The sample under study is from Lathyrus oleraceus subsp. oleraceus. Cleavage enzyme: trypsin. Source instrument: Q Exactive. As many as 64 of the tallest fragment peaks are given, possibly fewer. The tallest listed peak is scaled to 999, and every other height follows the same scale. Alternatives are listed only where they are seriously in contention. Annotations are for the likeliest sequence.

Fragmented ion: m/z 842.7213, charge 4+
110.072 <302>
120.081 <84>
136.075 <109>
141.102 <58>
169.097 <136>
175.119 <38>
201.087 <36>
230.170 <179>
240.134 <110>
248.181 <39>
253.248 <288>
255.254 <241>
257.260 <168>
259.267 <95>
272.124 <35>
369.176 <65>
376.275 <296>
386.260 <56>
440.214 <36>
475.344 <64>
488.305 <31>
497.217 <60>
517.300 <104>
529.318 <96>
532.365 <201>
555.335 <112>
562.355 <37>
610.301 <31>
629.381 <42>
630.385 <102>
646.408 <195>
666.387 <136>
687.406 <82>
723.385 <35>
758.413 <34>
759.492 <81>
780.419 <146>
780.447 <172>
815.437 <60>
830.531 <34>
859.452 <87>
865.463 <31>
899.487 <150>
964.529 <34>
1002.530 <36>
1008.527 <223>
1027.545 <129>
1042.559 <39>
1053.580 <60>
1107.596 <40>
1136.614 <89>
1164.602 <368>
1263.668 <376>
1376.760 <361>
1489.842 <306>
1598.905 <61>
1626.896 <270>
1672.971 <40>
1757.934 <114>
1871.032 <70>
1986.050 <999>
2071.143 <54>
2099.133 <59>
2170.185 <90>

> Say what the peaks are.
376.28 is y1, 475.34 is y2, 532.37 is y3, 646.41 is y4, 759.49 is y5, 830.53 is y6, 386.26 is b2, 517.30 is b3, 630.39 is b4, 687.41 is b5, 899.49 is b7, 1027.55 is b8, 1164.60 is b9, 1263.67 is b10, 1376.76 is b11, 1489.84 is b12, 1626.90 is b13, 1757.93 is b14, 1871.03 is b15, 1986.05 is b16, 2099.13 is b17, 2170.19 is b18, 629.38 is y4-NH3, 1136.61 is a9, 1598.91 is a13, 2071.14 is a17, 141.10 is internal-AP-CO, 169.10 is internal-AP, 201.09 is internal-AE, 240.13 is internal-APA, 272.12 is internal-AAE, 369.18 is internal-PAAE, 440.21 is internal-PAAEA, 497.22 is internal-HMLD, 110.07 is immonium H, 230.17 is whole tag

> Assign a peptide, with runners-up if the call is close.
1. (tmt)-GVMLGPDQHVILHMLDIAPAAEALNGVK(tmt) | 0.99